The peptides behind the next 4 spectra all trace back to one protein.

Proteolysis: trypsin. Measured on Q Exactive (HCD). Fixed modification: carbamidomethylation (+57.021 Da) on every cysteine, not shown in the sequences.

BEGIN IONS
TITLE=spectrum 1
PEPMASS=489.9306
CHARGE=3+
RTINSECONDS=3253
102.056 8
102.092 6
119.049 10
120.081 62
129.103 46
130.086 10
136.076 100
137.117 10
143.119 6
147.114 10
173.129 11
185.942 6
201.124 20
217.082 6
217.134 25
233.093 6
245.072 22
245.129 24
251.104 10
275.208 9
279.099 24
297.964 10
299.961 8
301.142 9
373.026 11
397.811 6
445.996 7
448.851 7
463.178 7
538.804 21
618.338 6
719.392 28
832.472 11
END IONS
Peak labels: 102.056 (imm(E)), 120.081 (imm(F)), 129.103 (y1-H2O), 130.086 (y1-NH3), 136.076 (imm(Y)), 147.114 (y1), 217.082 (int(TD)), 217.134 (int(PF-CO)), 245.129 (int(PF)), 251.104 (a2), 275.208 (y2), 279.099 (b2), 538.804 (y9 2+), 618.338 (y5), 719.392 (y6), 832.472 (y7)
Hits:
1. YDLPFITDEVKK (99%)

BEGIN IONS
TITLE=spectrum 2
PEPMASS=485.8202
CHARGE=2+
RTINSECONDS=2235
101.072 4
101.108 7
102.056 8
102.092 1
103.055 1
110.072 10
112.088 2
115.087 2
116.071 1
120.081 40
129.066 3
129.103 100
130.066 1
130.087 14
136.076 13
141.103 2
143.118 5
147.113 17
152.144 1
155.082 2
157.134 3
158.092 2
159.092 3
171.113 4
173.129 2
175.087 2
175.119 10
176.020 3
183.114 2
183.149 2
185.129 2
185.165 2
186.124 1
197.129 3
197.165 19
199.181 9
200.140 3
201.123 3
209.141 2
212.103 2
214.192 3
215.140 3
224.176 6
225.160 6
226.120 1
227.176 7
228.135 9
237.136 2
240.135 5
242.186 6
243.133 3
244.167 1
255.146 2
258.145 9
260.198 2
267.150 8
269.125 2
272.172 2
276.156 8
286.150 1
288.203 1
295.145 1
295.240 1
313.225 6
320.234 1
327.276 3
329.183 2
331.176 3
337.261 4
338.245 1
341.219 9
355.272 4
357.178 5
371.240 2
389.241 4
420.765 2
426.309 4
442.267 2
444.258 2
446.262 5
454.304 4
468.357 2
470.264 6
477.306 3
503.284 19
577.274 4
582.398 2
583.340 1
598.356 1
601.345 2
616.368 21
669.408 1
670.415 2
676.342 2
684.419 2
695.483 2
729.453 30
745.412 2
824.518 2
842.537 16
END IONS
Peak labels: 101.108 (a1), 102.056 (imm(E)), 129.103 (y1-H2O), 130.087 (y1-NH3), 147.113 (y1), 214.192 (a2), 224.176 (b2-H2O), 225.160 (b2-NH3), 228.135 (int(LGG)), 242.186 (b2), 258.145 (y2-H2O), 276.156 (y2), 327.276 (a3), 337.261 (b3-H2O), 338.245 (b3-NH3), 341.219 (int(ILGG)), 355.272 (b3), 357.178 (int(GGLE)), 389.241 (y3), 446.262 (y4), 468.357 (b4), 477.306 (prec-NH3 2+), 503.284 (y5), 582.398 (b6), 598.356 (y6-H2O), 616.368 (y6), 695.483 (b7), 729.453 (y7), 824.518 (b8), 842.537 (y8)
Hits:
1. KLILGGLEK (99%)

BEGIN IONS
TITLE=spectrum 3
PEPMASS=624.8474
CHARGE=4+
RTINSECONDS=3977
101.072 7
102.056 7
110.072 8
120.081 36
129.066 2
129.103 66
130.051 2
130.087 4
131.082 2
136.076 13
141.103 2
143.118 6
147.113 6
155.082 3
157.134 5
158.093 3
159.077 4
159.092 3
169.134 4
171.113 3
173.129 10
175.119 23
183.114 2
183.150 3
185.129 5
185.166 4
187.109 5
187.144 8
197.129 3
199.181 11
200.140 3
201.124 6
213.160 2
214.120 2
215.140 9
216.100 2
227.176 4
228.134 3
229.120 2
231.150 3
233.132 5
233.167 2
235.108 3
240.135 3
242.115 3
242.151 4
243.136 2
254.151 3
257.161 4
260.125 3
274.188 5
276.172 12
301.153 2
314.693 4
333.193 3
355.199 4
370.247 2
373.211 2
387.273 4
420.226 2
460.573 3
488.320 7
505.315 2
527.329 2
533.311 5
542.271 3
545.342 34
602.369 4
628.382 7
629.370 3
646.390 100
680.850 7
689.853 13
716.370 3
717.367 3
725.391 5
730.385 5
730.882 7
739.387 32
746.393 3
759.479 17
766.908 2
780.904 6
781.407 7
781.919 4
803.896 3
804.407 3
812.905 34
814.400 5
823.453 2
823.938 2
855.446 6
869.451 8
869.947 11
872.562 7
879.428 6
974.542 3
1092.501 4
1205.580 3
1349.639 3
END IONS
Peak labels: 102.056 (imm(E)), 120.081 (imm(F)), 131.082 (int(TG-CO)), 143.118 (int(IG-CO)), 158.093 (y1-NH3), 159.077 (int(TG)), 171.113 (int(IG)), 173.129 (int(SI-CO)), 175.119 (y1), 183.114 (int(SI-H2O)), 185.166 (int(LV-CO)), 187.144 (int(IT-CO)), 197.129 (int(IT-H2O)), 199.181 (int(II-CO)), 201.124 (int(SI)), 213.160 (int(LV)), 215.140 (int(IT)), 227.176 (int(II)), 229.120 (int(DI)), 242.115 (int(TGT-H2O)), 257.161 (y2-NH3), 260.125 (int(TGT)), 274.188 (y2), 276.172 (b2), 314.693 (y6-H2O 2+), 333.193 (b3), 370.247 (y3-NH3), 373.211 (int(ITGT)), 387.273 (y3), 420.226 (b4), 488.320 (y4), 505.315 (a5), 527.329 (y5-H2O), 533.311 (b5), 542.271 (b15 3+), 545.342 (y5), 628.382 (y6-H2O), 646.390 (y6), 680.850 (b13-H2O 2+), 689.853 (b13 2+), 730.385 (b14-H2O 2+), 730.882 (b14-NH3 2+), 739.387 (b14 2+), 759.479 (y7), 803.896 (b15-H2O 2+), 812.905 (b15 2+), 869.451 (b16 2+), 869.947 (b16 2+ iso1), 872.562 (y8), 879.428 (b9)
Hits:
1. FKGSIGSSDIRETVM(ox)IITGTLVR (99%)

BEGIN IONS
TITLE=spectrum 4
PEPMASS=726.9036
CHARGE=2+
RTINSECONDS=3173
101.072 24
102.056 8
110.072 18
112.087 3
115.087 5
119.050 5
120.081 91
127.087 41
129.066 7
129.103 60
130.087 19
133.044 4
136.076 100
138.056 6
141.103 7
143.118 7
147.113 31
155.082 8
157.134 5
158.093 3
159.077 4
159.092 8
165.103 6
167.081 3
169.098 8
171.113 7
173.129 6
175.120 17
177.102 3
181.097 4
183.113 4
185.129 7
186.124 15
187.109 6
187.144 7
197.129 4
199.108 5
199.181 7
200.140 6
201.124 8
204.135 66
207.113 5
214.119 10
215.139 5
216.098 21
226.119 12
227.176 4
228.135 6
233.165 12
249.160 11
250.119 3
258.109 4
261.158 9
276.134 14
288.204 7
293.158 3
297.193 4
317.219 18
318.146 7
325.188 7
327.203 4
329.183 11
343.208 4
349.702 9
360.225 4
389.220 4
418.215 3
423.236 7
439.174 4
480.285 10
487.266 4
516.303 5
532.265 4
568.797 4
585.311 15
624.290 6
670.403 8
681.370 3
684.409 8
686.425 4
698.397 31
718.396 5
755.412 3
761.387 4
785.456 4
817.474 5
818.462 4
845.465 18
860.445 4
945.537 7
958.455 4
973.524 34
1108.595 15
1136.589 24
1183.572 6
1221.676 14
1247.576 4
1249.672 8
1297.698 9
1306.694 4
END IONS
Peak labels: 101.072 (imm(Q)), 112.087 (imm(R-NH3)), 120.081 (imm(F)), 129.103 (y1-H2O), 130.087 (y1-NH3), 136.076 (imm(Y)), 143.118 (int(IG-CO)), 147.113 (y1), 171.113 (int(IG)), 186.124 (y2-H2O), 187.109 (y2-NH3), 200.140 (int(NL-CO)), 204.135 (y2), 228.135 (int(NL)), 276.134 (int(FQ)), 317.219 (y3), 349.702 (b6 2+), 389.220 (int(IFQ)), 423.236 (b7 2+), 480.285 (y4), 487.266 (b8 2+), 568.797 (b9 2+), 585.311 (b5), 670.403 (a6), 681.370 (b6-NH3), 698.397 (b6), 718.396 (prec-NH3 2+), 755.412 (y6), 817.474 (a7), 845.465 (b7), 973.524 (b8), 1108.595 (a9), 1136.589 (b9), 1221.676 (a10), 1249.672 (b10), 1306.694 (b11)
Hits:
1. RSNLNIFQYIGK (99%)

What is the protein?
Microsomal triglyceride transfer protein large subunit (MTTP, P55157, Homo sapiens).

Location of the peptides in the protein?
FKGSIGSSDIRETVMIITGTLVR (415-437), KLILGGLEK (455-463), YDLPFITDEVKK (511-522), RSNLNIFQYIGK (645-656).

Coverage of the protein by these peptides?
Covered: 56 of 894 residues = 6%.